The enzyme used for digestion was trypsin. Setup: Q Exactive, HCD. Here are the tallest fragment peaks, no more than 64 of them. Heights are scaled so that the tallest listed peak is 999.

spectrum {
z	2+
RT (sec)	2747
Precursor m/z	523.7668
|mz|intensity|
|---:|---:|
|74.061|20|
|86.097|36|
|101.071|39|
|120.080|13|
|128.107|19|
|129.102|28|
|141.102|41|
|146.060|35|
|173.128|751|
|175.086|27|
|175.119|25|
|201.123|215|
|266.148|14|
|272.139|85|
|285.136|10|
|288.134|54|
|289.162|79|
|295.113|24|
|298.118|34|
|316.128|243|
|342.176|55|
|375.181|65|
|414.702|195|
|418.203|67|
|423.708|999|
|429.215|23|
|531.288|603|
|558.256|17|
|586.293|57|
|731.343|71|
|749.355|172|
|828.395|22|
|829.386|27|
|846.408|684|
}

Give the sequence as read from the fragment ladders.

The precursor m/z of 523.7668 at charge 2+ translates to a neutral mass of 1045.519 Da.

y fragments, read from the C-terminus, starting with one water and one proton (19.018):
y1 175.119: +156.101 = R
y2 289.162: +114.043 = N
y3 418.203: +129.041 = E
y4 531.288: +113.085 = L/I
y? 749.355: +218.067 = a gap that fits A + M(+15.99), or M + S (order open)
y? 846.408: +97.053 = P
From the last y ion up to MH+: 200.12 = a gap that fits L/I + S, or T + V (order open)

Sequence with mass gaps: [200.12]P[218.067]LENR. Read L as L or I.

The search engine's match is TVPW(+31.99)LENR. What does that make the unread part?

200.12: TV, 200.116 by calculation
218.067: W(+31.99), 218.069 by calculation
Its calculated mass is 1045.519 Da, and the precursor gives 1045.519.

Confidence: strong, 90%
Ion assignments: 175.119 (y(1)), 289.162 (y(2)), 418.203 (y(3)), 531.288 (y(4)), 266.148 (y(4)^2), 749.355 (y(5)), 375.181 (y(5)^2), 846.408 (y(6)), 423.708 (y(6)^2), 201.123 (b(2)), 731.343 (y(5)-H2O), 828.395 (y(6)-H2O), 829.386 (y(6)-NH3), 414.702 (y(6)-H2O^2), 74.061 (a(1)), 173.128 (a(2)), 288.134 (internal PW(+31.99)-CO), 316.128 (internal PW(+31.99)), 429.215 (internal PW(+31.99)L), 558.256 (internal PW(+31.99)LE), 86.097 (immonium L/I)